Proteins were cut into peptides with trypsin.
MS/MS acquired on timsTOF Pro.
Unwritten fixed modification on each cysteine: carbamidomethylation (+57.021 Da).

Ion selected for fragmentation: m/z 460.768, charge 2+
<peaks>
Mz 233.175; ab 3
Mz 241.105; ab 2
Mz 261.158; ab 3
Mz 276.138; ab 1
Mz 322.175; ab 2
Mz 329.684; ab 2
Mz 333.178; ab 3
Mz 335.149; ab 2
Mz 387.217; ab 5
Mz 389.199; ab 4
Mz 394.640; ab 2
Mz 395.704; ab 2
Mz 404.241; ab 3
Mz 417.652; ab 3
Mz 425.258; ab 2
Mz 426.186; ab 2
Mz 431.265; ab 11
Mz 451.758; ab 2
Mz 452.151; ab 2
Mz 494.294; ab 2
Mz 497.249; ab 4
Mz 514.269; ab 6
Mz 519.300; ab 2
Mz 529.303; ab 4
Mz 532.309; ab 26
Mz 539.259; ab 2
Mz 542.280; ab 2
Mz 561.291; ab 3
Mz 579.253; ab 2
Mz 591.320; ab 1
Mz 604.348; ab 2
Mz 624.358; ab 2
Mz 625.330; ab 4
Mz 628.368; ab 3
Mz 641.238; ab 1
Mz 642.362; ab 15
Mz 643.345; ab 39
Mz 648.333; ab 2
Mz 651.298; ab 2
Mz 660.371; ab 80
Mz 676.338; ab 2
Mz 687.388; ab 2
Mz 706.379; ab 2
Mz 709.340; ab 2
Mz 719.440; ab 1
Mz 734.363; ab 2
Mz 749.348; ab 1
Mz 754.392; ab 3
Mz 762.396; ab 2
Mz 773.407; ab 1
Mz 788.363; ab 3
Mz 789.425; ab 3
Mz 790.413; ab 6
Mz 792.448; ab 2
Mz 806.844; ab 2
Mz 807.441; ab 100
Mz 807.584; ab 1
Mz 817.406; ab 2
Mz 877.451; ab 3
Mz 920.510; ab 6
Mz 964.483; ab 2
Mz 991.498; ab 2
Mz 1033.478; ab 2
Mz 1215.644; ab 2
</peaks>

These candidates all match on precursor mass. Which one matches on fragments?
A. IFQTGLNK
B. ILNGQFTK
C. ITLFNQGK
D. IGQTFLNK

Candidate A, IFQTGLNK. Looking at matched b and y ions, we get 5 for A, 1 for B, 2 for C and 3 for D.

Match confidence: 99%
Peaks accounted for: 431.27 is y(4), 532.31 is y(5), 807.44 is y(7), 261.16 is b(2), 660.37 is b(6), 322.18 is y(6)-NH3++, 789.43 is y(7)-H2O, 790.41 is y(7)-NH3, 395.70 is y(7)-NH3++, 642.36 is b(6)-H2O, 643.35 is b(6)-NH3, 451.76 is parent-H2O++